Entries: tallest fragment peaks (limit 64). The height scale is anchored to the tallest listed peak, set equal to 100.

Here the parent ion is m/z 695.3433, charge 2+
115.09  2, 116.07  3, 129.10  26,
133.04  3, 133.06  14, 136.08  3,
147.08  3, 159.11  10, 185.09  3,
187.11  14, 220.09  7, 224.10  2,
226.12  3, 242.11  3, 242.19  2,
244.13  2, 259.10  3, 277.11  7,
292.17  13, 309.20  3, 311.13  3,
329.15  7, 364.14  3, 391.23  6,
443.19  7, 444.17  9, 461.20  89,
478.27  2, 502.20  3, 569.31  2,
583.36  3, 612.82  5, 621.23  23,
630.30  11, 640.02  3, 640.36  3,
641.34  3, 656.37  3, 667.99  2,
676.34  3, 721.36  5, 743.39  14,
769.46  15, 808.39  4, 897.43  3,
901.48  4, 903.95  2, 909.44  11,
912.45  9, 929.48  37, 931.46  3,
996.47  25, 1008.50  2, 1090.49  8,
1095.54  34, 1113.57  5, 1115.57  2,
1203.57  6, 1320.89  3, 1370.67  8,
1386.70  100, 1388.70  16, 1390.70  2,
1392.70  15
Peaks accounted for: 133.06 y1 +N | 220.09 y2 +S | 277.11 y3 +G | 364.14 y4 +S | 461.20 y5 +P | 621.23 y6 +C(cam) | 1090.49 y10 | 1203.57 y11 +L | 187.11 b2 +SV | 656.37 b6 | 769.46 b7 +L | 929.48 b8 +C(cam) | 1113.57 b10 +PS | 259.10 y3-H2O | 443.19 y5-H2O | 444.17 y5-NH3 | 912.45 b8-NH3 | 159.11 a2 | 185.09 internal PS | 224.10 internal PSG-H2O | 242.11 internal PSG | 242.19 internal LK | 329.15 internal PSGS | 502.20 internal NNLC(cam) | 133.04 Imm-C(cam)
Top candidate: SVLKNNLC(cam)PSGSN [firm]
Modified residues: carbamidomethylation on C8; Monoisotopic mass: 1388.6718 Da; Error: +0.2 ppm; Backbone bonds with an ion: 9 of 12; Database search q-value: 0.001; Observed mass: 1388.672 Da; Order taken from the database: S1-V2, K4-N6

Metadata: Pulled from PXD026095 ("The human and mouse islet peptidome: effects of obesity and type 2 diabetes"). Species listed for the study: Homo sapiens and Mus musculus. Data were acquired on peptides that had not been treated with a protease. Measurements were performed with Q Exactive as the instrument.